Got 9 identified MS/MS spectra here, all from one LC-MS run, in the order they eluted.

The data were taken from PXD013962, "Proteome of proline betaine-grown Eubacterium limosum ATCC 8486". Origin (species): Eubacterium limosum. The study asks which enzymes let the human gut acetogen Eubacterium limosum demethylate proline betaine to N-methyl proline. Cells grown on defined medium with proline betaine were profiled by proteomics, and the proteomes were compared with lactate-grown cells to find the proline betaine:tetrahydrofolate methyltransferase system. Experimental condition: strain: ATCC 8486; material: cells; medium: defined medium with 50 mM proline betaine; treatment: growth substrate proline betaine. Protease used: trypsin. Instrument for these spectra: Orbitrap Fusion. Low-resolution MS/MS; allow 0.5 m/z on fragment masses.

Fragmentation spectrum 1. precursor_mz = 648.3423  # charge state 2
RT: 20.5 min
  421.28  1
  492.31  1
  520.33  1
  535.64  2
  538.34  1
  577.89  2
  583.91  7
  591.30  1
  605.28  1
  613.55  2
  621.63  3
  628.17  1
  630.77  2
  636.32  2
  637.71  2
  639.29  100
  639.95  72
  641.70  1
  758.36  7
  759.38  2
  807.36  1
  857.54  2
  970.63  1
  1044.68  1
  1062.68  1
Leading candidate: EPVLVHC(+57.02)NISK
Certainty: 99%
Bonds covered: 4 of 10 | Neutral mass: 1294.670 Da
Peak assignments: 583.91 [y10++] | 621.63 [y5] | 639.29 [p-H2O++] | 758.36 [y6] | 759.38 [y6 iso1] | 857.54 [y7]

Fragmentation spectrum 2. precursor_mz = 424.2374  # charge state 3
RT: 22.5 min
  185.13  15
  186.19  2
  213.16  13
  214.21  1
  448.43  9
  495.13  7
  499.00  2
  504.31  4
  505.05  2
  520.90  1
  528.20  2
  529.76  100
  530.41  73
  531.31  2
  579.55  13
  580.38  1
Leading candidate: IVYPMHGAGVVK
Certainty: 90%
Bonds covered: 4 of 11 | Neutral mass: 1269.690 Da
Peak assignments: 185.13 [a2] | 213.16 [b2] | 448.43 [y9++] | 504.31 [b10-H2O++] | 529.76 [y10++] | 530.41 [y6] | 531.31 [y6 iso1] | 579.55 [y11++]

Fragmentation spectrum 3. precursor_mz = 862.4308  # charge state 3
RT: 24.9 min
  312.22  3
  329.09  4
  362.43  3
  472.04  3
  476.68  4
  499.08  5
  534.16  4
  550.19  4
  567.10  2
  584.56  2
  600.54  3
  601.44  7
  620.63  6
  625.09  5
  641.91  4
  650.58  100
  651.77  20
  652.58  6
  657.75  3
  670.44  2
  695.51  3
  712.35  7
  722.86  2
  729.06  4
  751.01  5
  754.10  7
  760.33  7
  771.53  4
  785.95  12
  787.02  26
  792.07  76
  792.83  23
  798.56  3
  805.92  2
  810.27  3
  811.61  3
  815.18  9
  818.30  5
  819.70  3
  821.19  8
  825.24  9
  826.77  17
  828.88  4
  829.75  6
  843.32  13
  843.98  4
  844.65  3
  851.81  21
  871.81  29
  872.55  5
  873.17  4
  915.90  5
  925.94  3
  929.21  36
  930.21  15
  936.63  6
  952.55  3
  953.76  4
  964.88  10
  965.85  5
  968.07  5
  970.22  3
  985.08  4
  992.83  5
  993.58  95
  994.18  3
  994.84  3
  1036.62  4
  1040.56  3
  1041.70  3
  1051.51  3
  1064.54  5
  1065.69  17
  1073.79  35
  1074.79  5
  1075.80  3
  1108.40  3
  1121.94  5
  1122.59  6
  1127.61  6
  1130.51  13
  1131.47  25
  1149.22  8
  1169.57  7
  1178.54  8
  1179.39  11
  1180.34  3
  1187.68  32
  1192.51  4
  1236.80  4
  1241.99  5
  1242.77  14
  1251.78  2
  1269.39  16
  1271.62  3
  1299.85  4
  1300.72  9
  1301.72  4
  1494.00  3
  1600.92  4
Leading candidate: LVNNC(+57.02)GADGGQTVPHLHYHLLGGR
Certainty: 99%
Bonds covered: 12 of 23 | Protein: Histidine triad nucleotide-binding protein (B2M23_12250, A0AAC9QVG4) | Protein positions: 84-107 | Neutral mass: 2584.271 Da
Peak assignments: 601.44 [b5] | 650.58 [y11++] | 712.35 [b7-NH3] | 792.07 [y22+++] | 843.32 [y15++] | 871.81 [y16++] | 929.21 [y17++] | 952.55 [y8] | 964.88 [y18++] | 1065.69 [y9] | 1130.51 [y21++] | 1149.22 [b21++] | 1236.80 [y23++] | 1299.85 [y11]

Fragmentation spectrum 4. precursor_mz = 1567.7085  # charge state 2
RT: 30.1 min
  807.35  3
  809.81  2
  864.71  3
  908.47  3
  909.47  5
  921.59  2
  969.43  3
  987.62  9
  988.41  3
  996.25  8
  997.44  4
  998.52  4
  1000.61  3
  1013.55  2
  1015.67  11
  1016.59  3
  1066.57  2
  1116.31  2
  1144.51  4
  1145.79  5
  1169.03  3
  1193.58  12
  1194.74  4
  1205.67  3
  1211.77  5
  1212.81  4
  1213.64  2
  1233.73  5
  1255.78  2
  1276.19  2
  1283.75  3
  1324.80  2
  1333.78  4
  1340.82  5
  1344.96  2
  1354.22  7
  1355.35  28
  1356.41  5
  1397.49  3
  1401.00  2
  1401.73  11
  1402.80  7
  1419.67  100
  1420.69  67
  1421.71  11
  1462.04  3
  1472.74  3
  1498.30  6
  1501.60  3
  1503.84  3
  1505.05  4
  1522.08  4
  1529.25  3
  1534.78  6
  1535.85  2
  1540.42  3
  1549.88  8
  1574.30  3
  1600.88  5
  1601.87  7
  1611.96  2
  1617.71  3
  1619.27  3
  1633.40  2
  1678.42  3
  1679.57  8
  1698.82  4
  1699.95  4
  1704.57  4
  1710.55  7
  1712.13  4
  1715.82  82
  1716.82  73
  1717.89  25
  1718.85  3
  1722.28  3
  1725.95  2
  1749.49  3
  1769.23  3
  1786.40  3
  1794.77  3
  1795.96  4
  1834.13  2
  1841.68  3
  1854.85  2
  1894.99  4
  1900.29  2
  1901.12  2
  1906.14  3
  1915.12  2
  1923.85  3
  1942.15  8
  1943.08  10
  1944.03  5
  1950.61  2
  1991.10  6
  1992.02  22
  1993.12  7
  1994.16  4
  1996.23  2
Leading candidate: LVMNLGYSHPVEMEDPEGVETVC(+57.02)DGQTK
Certainty: 90%
Bonds covered: 8 of 27 | Protein: Large ribosomal subunit protein uL6 (rplF, A0AAC9QT28) | Protein positions: 103-130 | Neutral mass: 3133.402 Da
Peak assignments: 807.35 [y7] | 908.47 [y8] | 987.62 [a9] | 998.52 [b9-NH3] | 1015.67 [b9] | 1016.59 [b9 iso1] | 1193.58 [y11] | 1211.77 [b11] | 1212.81 [b11 iso1] | 1340.82 [b12] | 1401.73 [y13-H2O] | 1402.80 [y13-H2O iso1] | 1419.67 [y13] | 1420.69 [y13 iso1] | 1534.78 [y14] | 1535.85 [y14 iso1] | 1600.88 [b14] | 1698.82 [b15-NH3] | 1699.95 [b15-NH3 iso1] | 1715.82 [b15] | 1716.82 [b15 iso1]

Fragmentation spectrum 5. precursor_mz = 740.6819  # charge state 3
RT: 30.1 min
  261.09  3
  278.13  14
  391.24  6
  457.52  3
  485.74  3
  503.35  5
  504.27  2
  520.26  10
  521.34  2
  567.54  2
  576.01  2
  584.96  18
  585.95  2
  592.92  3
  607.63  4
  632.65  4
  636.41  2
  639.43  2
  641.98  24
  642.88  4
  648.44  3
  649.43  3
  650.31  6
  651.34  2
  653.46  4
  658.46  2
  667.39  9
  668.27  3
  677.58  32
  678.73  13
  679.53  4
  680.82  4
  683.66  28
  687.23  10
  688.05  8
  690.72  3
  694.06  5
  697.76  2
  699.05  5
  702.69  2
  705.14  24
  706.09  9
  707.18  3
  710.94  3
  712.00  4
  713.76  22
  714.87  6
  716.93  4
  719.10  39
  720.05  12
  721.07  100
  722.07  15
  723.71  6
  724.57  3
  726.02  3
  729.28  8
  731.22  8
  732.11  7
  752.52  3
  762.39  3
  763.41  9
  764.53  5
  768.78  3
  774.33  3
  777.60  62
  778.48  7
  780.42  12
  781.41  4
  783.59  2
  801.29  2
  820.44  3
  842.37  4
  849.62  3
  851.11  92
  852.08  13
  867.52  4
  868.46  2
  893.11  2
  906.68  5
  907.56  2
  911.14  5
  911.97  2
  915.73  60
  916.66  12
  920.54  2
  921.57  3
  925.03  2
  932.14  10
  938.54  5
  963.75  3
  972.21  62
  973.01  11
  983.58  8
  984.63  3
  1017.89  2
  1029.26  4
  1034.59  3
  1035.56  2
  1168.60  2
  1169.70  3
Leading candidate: YNLEFISANPTGPMHMGNAR
Certainty: 99%
Bonds covered: 8 of 19 | Protein: Arginine--tRNA ligase (argS, A0ABT5USR9) | Protein positions: 129-148 | Neutral mass: 2219.024 Da
Peak assignments: 278.13 [b2] | 391.24 [b3] | 520.26 [b4] | 521.34 [b4 iso1] | 584.96 [y11++] | 641.98 [y12++] | 667.39 [b5] | 677.58 [y13++] | 721.07 [y14++] | 763.41 [b6-NH3] | 764.53 [b6-NH3 iso1] | 777.60 [y15++] | 780.42 [b6] | 781.41 [b6 iso1] | 851.11 [y16++] | 867.52 [b7] | 868.46 [b7 iso1] | 915.73 [y17++] | 938.54 [b8] | 972.21 [y18++] | 1168.60 [y11]

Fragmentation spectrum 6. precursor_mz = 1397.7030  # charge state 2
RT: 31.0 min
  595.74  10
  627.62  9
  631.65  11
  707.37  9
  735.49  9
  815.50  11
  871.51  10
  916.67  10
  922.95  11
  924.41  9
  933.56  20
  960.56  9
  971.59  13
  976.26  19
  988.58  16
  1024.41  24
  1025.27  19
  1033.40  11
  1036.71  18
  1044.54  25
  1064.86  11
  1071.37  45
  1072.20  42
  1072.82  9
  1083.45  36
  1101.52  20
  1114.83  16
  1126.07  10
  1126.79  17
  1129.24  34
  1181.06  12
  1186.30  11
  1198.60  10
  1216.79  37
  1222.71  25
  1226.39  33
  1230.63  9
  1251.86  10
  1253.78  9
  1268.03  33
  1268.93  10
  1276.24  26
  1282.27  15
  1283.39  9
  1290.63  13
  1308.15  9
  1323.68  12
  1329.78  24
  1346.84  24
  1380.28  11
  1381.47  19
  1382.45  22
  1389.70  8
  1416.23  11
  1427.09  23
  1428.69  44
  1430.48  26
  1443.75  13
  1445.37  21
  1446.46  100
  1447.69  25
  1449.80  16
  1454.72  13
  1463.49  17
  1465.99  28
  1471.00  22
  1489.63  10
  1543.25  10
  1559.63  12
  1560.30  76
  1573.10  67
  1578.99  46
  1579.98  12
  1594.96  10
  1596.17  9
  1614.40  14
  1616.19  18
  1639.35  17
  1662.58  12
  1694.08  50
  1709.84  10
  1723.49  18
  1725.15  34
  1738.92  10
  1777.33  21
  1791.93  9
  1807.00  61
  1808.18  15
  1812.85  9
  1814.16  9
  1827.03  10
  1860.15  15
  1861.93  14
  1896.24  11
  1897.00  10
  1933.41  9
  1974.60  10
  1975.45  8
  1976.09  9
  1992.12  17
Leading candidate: LTEYSEHKLDLNEGTMILSVYNPK
Certainty: 99%
Bonds covered: 11 of 23 | Protein: Uncharacterized protein (B2M23_12640, A0AAC9QVF2) | Protein positions: 47-70 | Neutral mass: 2793.391 Da
Peak assignments: 707.37 [y6] | 916.67 [y8-NH3] | 933.56 [y8] | 960.56 [a8] | 971.59 [b8-NH3] | 988.58 [b8] | 1036.71 [y18++] | 1064.86 [y9] | 1101.52 [y19++ or b9] | 1198.60 [b10-H2O] | 1216.79 [b10] | 1222.71 [y11] | 1226.39 [y21++] | 1329.78 [b11] | 1443.75 [b12] | 1465.99 [y13] | 1573.10 [b13] | 1578.99 [y14] | 1579.98 [y14 iso1] | 1694.08 [y15] | 1807.00 [y16] | 1808.18 [y16 iso1] | 1861.93 [b16]

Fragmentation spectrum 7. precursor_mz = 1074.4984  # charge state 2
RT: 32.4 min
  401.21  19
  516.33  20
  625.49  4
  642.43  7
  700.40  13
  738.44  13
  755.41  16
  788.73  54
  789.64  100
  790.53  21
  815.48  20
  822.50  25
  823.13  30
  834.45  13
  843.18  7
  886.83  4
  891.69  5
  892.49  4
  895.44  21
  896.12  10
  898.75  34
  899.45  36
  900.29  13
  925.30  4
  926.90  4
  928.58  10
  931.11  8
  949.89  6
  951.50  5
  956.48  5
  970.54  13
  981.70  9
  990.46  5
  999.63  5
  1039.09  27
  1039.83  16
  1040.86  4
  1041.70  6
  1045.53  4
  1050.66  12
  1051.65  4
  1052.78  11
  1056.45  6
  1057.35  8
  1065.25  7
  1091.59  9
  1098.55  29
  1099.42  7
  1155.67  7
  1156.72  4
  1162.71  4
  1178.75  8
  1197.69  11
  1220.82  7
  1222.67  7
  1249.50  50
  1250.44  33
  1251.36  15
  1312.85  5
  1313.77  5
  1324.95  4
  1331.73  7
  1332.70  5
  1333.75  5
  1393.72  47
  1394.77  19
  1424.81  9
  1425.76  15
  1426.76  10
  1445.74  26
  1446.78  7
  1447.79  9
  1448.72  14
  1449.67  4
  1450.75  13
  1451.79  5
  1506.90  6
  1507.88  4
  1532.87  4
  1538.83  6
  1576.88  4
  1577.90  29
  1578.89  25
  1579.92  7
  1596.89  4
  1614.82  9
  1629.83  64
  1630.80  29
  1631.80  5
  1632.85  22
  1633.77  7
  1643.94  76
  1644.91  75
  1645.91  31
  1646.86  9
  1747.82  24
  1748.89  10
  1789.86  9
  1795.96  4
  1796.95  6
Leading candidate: VSTAC(+57.02)PSPQEYLDAIDPER
Certainty: 99%
Bonds covered: 12 of 18 | Neutral mass: 2146.982 Da
Peak assignments: 401.21 [y3] | 516.33 [y4] | 700.40 [y6] | 815.48 [y7] | 895.44 [y15++] | 928.58 [y8] | 931.11 [y16++] | 981.70 [y17++] | 1091.59 [y9] | 1331.73 [y11-NH3] | 1332.70 [y11-NH3 iso1] | 1333.75 [b12] | 1445.74 [y12] | 1446.78 [y12 iso1] | 1448.72 [b13] | 1449.67 [b13 iso1] | 1532.87 [y13] | 1614.82 [b15-H2O] | 1629.83 [y14] | 1630.80 [y14 iso1] | 1632.85 [b15] | 1633.77 [b15 iso1] | 1747.82 [b16] | 1748.89 [b16 iso1] | 1789.86 [y15]

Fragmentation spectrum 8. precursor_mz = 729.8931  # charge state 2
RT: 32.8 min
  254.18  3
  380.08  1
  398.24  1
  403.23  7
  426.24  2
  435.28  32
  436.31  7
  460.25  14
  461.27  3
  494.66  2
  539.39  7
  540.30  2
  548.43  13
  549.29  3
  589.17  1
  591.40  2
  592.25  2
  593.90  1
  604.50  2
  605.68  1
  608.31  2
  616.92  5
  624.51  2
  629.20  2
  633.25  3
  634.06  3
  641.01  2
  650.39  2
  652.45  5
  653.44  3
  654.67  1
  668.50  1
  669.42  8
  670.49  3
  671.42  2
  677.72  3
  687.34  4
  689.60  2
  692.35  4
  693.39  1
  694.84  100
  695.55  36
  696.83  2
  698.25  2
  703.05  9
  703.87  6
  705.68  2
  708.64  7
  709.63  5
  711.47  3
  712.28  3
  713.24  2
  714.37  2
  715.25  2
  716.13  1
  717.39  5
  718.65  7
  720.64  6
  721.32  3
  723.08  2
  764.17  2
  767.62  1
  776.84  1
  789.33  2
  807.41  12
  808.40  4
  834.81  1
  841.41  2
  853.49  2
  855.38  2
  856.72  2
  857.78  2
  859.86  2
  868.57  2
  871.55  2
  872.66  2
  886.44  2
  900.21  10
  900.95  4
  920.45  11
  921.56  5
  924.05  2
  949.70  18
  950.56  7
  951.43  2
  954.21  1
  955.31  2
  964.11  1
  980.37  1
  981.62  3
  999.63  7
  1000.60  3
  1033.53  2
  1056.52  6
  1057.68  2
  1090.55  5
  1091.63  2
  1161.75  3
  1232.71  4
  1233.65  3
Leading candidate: IIAAGLIDTMGPMR
Certainty: 99%
Bonds covered: 9 of 13 | Neutral mass: 1457.772 Da
Peak assignments: 403.23 [y3] | 426.24 [b5] | 460.25 [y4] | 461.27 [y4 iso1] | 539.39 [b6] | 540.30 [b6 iso1] | 591.40 [y5] | 616.92 [y12++] | 652.45 [b7] | 653.44 [b7 iso1] | 692.35 [y6] | 693.39 [y6 iso1] | 807.41 [y7] | 808.40 [y7 iso1] | 920.45 [y8] | 921.56 [y8 iso1] | 981.62 [b10-H2O] | 999.63 [b10] | 1000.60 [b10 iso1] | 1056.52 [b11] | 1057.68 [b11 iso1] | 1090.55 [y10] | 1091.63 [y10 iso1] | 1232.71 [y12] | 1233.65 [y12 iso1]

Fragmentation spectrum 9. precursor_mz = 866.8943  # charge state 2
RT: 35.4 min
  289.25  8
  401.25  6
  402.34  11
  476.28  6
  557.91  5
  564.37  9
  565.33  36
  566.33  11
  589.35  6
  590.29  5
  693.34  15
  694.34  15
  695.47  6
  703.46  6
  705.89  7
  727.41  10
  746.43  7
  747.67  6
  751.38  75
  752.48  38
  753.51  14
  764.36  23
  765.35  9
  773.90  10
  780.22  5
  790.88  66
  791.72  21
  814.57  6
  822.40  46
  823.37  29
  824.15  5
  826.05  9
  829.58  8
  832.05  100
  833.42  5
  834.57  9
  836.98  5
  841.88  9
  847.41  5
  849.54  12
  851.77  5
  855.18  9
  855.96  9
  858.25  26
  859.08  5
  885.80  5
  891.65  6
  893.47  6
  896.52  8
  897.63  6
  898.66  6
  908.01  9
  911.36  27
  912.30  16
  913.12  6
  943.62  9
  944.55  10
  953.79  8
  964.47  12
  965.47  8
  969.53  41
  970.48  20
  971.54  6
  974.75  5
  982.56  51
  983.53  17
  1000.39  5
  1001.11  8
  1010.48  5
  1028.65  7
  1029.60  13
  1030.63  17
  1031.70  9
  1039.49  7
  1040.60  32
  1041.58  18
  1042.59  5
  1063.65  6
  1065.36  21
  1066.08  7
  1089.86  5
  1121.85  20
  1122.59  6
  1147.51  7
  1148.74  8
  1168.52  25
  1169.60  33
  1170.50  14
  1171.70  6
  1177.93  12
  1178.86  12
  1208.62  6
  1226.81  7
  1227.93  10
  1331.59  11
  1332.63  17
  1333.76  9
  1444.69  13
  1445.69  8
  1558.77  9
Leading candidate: DLGDYEAFAGEYLNR
Certainty: 99%
Bonds covered: 11 of 14 | Neutral mass: 1731.774 Da
Peak assignments: 289.25 [y2] | 401.25 [b4] | 402.34 [y3] | 564.37 [b5] | 565.33 [y4] | 566.33 [y4 iso1] | 693.34 [b6] | 694.34 [y5] | 695.47 [y5 iso1] | 746.43 [b7-H2O] | 751.38 [y6] | 752.48 [y6 iso1] | 764.36 [b7] | 765.35 [b7 iso1] | 822.40 [y7] | 823.37 [y7 iso1] | 858.25 [p-H2O++] | 893.47 [b8-H2O] | 911.36 [b8] | 912.30 [b8 iso1] | 964.47 [b9-H2O] | 965.47 [b9-H2O iso1] | 969.53 [y8] | 970.48 [y8 iso1] | 982.56 [b9] | 983.53 [b9 iso1] | 1039.49 [b10] | 1040.60 [y9] | 1041.58 [y9 iso1] | 1168.52 [b11] | 1169.60 [y10] | 1170.50 [y10 iso1] | 1331.59 [b12] | 1332.63 [y11] | 1333.76 [y11 iso1] | 1444.69 [b13] | 1445.69 [b13 iso1] | 1558.77 [b14]